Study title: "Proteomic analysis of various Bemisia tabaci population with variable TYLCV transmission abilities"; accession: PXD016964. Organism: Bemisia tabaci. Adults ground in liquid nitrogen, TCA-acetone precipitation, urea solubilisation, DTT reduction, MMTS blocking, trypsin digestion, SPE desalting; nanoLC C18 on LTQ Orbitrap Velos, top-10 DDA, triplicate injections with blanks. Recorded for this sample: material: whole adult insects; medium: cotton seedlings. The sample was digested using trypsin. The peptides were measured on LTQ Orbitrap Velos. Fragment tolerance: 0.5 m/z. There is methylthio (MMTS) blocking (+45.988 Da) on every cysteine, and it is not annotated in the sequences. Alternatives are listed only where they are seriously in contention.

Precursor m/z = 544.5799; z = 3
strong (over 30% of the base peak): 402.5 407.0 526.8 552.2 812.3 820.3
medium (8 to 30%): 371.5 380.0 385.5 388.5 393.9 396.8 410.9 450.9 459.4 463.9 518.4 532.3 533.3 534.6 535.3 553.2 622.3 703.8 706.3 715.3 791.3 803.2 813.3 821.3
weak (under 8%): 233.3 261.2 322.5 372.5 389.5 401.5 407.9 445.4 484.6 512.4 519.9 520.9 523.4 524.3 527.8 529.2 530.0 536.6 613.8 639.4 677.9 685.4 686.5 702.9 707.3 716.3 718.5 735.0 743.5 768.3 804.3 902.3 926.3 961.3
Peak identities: 261.2 -> y2+ | 552.2 -> y4+ | 715.3 -> y5+ | 812.3 -> y6+ | 407.0 -> y6++ | 926.3 -> y7+ | 463.9 -> y7++ | 706.3 -> b5+ | 820.3 -> b6+ | 410.9 -> b6++ | 459.4 -> b7++ | 622.3 -> b9++ | 686.5 -> b10++ | 553.2 -> y4+ iso1 | 707.3 -> b5+ iso1 | 716.3 -> y5+ iso1 | 813.3 -> y6+ iso1 | 821.3 -> b6+ iso1
Matches:
* YNHQYNPYYQNK, 99%
Precursor mass error: +0.9 ppm; Intensity explained: 51%; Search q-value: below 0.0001; Protein: Vitellogenin (BEMITA_LOCUS6365, A0A9P0F443); Residues: 1960-1971; Observed mass: 1630.718 Da; Residues whose order the peaks leave open: Y1-Y5, N11-K12